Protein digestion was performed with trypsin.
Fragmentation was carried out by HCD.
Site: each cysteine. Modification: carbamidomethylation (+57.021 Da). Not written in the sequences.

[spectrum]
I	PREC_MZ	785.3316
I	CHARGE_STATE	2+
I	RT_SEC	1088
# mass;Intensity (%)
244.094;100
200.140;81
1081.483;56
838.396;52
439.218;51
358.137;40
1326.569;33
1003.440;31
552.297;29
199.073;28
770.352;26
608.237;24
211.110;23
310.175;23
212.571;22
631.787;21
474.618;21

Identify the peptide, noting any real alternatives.
  NENMNEGNDIYEK (99%)

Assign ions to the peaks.
244.094	b2
358.137	b3
439.218	y3
552.297	y4
838.396	y7
1081.483	y9
1326.569	y11

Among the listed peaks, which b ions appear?
b2 and b3.

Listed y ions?
y3, y4, y7, y9 and y11.